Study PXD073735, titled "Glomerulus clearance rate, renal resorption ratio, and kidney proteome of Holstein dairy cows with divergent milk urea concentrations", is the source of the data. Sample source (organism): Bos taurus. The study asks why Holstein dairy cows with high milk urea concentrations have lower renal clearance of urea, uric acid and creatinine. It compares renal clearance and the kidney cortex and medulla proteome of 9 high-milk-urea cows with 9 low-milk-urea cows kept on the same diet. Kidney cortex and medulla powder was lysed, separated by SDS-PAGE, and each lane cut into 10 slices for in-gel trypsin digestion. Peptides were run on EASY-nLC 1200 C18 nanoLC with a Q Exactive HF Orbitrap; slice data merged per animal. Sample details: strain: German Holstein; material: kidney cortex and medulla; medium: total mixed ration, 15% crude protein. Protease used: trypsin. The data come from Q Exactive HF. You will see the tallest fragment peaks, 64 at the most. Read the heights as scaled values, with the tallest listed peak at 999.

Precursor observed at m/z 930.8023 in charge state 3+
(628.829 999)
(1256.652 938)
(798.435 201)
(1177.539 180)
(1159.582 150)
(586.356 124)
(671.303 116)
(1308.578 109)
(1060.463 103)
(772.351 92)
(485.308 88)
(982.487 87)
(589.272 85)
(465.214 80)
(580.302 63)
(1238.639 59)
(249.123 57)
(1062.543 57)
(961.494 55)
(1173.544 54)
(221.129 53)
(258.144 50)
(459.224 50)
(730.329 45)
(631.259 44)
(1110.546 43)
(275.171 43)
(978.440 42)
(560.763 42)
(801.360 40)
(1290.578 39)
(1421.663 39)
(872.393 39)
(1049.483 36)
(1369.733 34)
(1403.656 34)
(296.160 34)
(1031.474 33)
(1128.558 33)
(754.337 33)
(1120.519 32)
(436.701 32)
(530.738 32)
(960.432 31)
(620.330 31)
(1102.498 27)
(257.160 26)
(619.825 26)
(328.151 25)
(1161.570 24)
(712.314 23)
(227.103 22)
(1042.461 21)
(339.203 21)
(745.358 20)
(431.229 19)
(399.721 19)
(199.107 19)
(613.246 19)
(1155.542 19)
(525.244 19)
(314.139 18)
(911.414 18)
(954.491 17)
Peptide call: FTPETTSDVAAGMLIPPTYPDTPIQK
Chance of being right: 99%
Mods: none
Error: +0.6 ppm
Share of listed intensity explained: 76%
Bond coverage: 15 of 25
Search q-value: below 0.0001
From protein: D-aspartate oxidase (DDO, P31228)
Protein's organism: Bos taurus
Interpreted peaks: 275.171 y2 +QK | 485.308 y4 +PI | 586.356 y5 +T | 798.435 y7 +PD | 399.721 y7++ | 961.494 y8 +Y | 1062.543 y9 +T | 580.302 y10++ +P | 1256.652 y11 +P | 628.829 y11++ | 1369.733 y12 +I | 249.123 b2 +FT | 978.440 b9 | 1049.483 b10 +A | 1120.519 b11 +A | 1177.539 b12 +G | 1308.578 b13 +M | 1421.663 b14 +L | 257.160 y2-H2O | 258.144 y2-NH3 | 1238.639 y11-H2O | 619.825 y11-H2O++ | 960.432 b9-H2O | 1031.474 b10-H2O | 1102.498 b11-H2O | 1290.578 b13-H2O | 1403.656 b14-H2O | 221.129 a2 | 199.107 int TP | 227.103 int PE | 296.160 int PPT | 328.151 int TPE | 339.203 int PIQ | 459.224 int PPTY | 631.259 int PETTSD | 671.303 int PPTYPD | 620.330 y11-H2O++ M+1